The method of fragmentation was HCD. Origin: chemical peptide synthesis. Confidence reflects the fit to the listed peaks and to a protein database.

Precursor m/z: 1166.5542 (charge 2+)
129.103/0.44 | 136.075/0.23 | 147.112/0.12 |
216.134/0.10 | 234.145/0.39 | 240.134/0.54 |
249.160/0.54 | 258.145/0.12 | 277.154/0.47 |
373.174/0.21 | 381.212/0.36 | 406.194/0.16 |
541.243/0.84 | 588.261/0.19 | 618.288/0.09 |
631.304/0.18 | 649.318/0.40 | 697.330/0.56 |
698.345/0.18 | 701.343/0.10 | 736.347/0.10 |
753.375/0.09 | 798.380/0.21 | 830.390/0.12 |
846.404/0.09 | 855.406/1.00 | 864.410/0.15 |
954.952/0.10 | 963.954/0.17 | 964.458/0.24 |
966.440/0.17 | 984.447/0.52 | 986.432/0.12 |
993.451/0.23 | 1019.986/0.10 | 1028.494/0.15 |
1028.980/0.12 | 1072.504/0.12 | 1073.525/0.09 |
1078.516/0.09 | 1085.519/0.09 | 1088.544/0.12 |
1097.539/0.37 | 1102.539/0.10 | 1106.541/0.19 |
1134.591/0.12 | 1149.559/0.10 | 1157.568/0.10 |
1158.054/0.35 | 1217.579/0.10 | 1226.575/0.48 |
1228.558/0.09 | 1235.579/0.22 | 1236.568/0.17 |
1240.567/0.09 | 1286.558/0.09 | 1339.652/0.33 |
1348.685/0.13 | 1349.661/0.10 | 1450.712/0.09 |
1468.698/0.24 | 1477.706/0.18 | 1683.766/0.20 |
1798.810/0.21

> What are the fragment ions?
ion	m/z
y1	147.11
y2	234.15
y3	381.21
y4	541.24
y6	697.33
y7	798.38
y8	855.41
y9	984.45
y10	1097.54
y11	1226.58
y12	1339.65
y13	1468.70
y15	1683.77
y16	1798.81
y17++	963.95
y18++	1028.49
b2	277.15
b3	406.19
b5	649.32
b6	736.35
b7	864.41
b8	993.45
b9	1106.54
b10	1235.58
b10++	618.29
b11	1348.69
b12	1477.71
y1-H2O	129.10
y2-H2O	216.13
y9-H2O	966.44
y17-H2O++	954.95
b5-H2O	631.30
b7-H2O	846.40
b9-H2O	1088.54
b10-H2O	1217.58
a2	249.16
p-NH3++	1158.05
internal EK-H2O	240.13
internal EK	258.15
internal EKD	373.17
Imm-Y	136.08
y17++ iso1	964.46

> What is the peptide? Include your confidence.
YLEKDSQELELEGTGVC[Carbamidomethyl]FSK
Reliability: 99%

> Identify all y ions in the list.
y1, y2, y3, y4, y6, y7, y8, y9, y10, y11, y12, y13, y15, y16, y17 and y18.

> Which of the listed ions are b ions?
b2, b3, b5, b6, b7, b8, b9, b10, b11 and b12.

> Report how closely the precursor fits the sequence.
Calc. m/z 1166.5543, error -0.1 ppm.

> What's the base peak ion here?
The ion y8 accounts for m/z 855.406: the last 8 residues (GTGVCFSK), charge 1+.